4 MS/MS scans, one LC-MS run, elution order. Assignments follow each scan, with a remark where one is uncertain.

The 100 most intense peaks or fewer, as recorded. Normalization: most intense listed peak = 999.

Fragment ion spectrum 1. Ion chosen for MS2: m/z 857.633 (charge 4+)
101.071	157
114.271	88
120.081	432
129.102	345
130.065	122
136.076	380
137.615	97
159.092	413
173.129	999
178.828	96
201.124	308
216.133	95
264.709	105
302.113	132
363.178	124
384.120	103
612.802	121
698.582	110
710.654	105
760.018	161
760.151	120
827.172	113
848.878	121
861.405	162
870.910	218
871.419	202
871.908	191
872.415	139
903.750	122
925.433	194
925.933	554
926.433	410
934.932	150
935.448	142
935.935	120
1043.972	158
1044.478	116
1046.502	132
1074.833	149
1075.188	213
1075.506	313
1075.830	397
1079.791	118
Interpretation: LSENNC(+57.02)SLDDWEIGAGHLSSSAFNSEKNESK picked at isotope +2
Estimated confidence: 45%
Close rivals: LSEN(+0.98)NC(+57.02)SLDDWEIGAGHLSSSAFNSEKNESK picked at isotope +1 (confidence 5%); LSENN(+0.98)C(+57.02)SLDDWEIGAGHLSSSAFNSEKNESK picked at isotope +1 (confidence 5%); another sequence or form (confidence 45%)
Assigned peaks under the best match: imm. F = 120.081 | y1-H2O = 129.102 | imm. W = 159.092 | a2 = 173.129 | b2 = 201.124 | y2-H2O = 216.133 | int(DW) = 302.113 | y21+++ = 760.018 | y16++ = 861.405 | y18++ = 925.433 | y18++ iso1 = 925.933 | y18++ iso2 = 926.433 | y8 = 935.448 | y20++ = 1046.502

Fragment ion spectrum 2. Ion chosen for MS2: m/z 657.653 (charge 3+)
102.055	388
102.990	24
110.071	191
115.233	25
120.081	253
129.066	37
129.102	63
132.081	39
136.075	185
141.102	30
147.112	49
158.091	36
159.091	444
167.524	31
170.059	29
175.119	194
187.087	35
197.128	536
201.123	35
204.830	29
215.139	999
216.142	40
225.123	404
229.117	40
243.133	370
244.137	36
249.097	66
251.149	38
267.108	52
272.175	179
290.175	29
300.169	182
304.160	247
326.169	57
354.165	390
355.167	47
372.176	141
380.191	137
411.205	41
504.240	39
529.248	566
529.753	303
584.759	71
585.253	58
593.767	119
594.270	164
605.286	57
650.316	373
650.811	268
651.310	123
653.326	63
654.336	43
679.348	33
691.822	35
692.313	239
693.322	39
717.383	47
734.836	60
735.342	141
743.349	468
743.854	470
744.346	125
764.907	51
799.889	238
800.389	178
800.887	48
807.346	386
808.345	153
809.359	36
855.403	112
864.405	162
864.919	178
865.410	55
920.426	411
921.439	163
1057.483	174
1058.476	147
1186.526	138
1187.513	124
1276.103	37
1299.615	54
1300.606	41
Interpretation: ELELWLEHLDSTAEER picked at isotope +1
Estimated confidence: 99%
Monoisotopic mass: 1968.9429 Da; Share of listed intensity explained: 77%; Cleavages seen: 13 of 15; Protein: Nucleolar pre-ribosomal-associated protein 1 (Urb1, Q571H0); Taxon: Mus musculus
Assigned peaks: a1 = 102.055 | imm. H = 110.071 | y1-NH3 = 158.091 | imm. W = 159.091 | y1 = 175.119 | int(LD-CO) = 201.123 | a2 = 215.139 | a2 iso1 = 216.142 | b2-H2O = 225.123 | int(LD) = 229.117 | b2 = 243.133 | b2 iso1 = 244.137 | int(EH-H2O) = 249.097 | int(HL) = 251.149 | int(EH) = 267.108 | int(LW-CO) = 272.175 | int(LW) = 300.169 | y2 = 304.160 | b3-H2O = 354.165 | b3-H2O iso1 = 355.167 | b3 = 372.176 | int(LEH) = 380.191 | y4 = 504.240 | y9++ = 529.248 | y9++ iso1 = 529.753 | y10-H2O++ = 584.759 | y10-NH3++ = 585.253 | y10++ = 593.767 | y10++ iso1 = 594.270 | y5 = 605.286 | y11++ = 650.316 | b5-H2O = 653.326 | y6 = 692.313 | y6 iso1 = 693.322 | y12-NH3++ = 734.836 | y12-NH3++ iso1 = 735.342 | y12++ = 743.349 | y12++ iso1 = 743.854 | y13++ = 799.889 | y13++ iso1 = 800.389 | y13++ iso2 = 800.887 | y7 = 807.346 | y7 iso1 = 808.345 | y14-H2O++ = 855.403 | y14++ = 864.405 | y8 = 920.426 | y9 = 1057.483 | y10 = 1186.526 | y11 = 1299.615

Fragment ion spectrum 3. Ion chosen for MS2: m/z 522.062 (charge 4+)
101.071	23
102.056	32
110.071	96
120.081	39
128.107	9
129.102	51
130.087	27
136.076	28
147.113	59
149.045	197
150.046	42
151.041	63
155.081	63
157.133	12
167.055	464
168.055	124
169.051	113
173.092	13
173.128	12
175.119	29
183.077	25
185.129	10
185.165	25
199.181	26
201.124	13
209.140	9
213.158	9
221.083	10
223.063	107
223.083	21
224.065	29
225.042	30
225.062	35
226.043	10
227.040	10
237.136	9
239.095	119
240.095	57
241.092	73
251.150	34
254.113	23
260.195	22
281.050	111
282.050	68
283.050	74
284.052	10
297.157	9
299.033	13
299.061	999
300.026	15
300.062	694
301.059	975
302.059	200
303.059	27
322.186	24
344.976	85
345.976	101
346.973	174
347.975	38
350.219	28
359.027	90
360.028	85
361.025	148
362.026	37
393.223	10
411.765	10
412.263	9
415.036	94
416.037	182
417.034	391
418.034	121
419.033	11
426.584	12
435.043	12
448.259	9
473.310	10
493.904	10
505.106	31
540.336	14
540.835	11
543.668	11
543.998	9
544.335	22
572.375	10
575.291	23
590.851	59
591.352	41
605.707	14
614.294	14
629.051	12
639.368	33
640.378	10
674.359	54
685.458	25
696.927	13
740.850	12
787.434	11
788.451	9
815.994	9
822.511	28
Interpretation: EAAAIHVLVTGSLHLVGGVLK picked at isotope +1
Estimated confidence: 90%
Monoisotopic mass: 2083.2154 Da; Share of listed intensity explained: 9%; Cleavages seen: 11 of 20; Protein: Folylpolyglutamate synthase, mitochondrial (Fpgs, P48760); Taxon: Mus musculus
Assigned peaks: a1 = 102.056 | imm. H = 110.071 | y1-H2O = 129.102 | y1-NH3 = 130.087 | y1 = 147.113 | a2 = 173.092 | b2-H2O = 183.077 | b3-H2O = 254.113 | y2 = 260.195 | b6++ = 297.157 | y8++ = 411.765 | y8++ iso1 = 412.263 | y5 = 473.310 | y11++ = 540.336 | y11++ iso1 = 540.835 | y16+++ = 543.668 | y16+++ iso1 = 543.998 | y6 = 572.375 | b6-H2O = 575.291 | y12++ = 590.851 | y12++ iso1 = 591.352 | b7-H2O = 674.359 | y7 = 685.458 | y14++ = 696.927 | b8-H2O = 787.434 | y8 = 822.511

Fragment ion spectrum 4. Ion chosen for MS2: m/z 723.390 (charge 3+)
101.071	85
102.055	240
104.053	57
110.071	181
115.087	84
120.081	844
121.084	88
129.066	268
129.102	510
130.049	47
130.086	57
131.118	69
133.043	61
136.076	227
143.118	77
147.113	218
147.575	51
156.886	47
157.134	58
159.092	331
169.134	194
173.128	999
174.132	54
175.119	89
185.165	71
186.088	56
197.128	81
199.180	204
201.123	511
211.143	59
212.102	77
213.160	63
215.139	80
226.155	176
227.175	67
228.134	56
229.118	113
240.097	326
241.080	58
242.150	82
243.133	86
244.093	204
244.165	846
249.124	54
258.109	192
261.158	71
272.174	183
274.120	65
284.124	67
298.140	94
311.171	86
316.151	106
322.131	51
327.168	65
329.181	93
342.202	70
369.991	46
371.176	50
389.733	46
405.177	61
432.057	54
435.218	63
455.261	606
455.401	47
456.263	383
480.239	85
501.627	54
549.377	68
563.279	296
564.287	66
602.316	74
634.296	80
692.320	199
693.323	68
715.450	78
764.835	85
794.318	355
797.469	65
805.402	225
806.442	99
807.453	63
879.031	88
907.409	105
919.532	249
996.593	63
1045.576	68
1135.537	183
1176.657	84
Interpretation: KPPLLPC(+57.02)LLGSWIEGFDPK picked at isotope +1
Estimated confidence: 99%
Monoisotopic mass: 2166.1547 Da; Share of listed intensity explained: 37%; Cleavages seen: 11 of 18; Protein: Terminal uridylyltransferase 4 (Tut4, B2RX14); Taxon: Mus musculus
Assigned peaks: imm. E = 102.055 | imm. F = 120.081 | imm. F iso1 = 121.084 | y1-H2O = 129.102 | y1-NH3 = 130.086 | imm. C(cam) = 133.043 | y1 = 147.113 | imm. W = 159.092 | b2 = 226.155 | y2 = 244.165 | int(LPC(+57.02)) = 371.176 | b5 = 549.377 | y5 = 563.279 | y5 iso1 = 564.287 | y6 = 692.320 | y6 iso1 = 693.323 | y7 = 805.402 | b7 = 806.442 | b8 = 919.532 | y10 = 1135.537 | b11 = 1176.657

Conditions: The analysed material came from Mus musculus. Endogenous KAT6B was tagged at its N-terminus with FLAG-HA by CRISPR editing in mouse E14 embryonic stem cells, and KAT6B with its associated proteins was purified from nuclear extract by anti-FLAG affinity purification to identify interaction partners. Three replicate purifications were analysed. Experimental condition: strain: E14 embryonic stem cells; material: nuclear extract; genotype: endogenous N-terminal FLAG-HA-tagged Kat6b; treatment: FLAG affinity purification, bait KAT6B; extract: anti-FLAG pull-down eluate, in-gel trypsin digest. Peptides were produced with trypsin as the protease. Mass spectrometer: Orbitrap Fusion Lumos. Fragmentation method: HCD.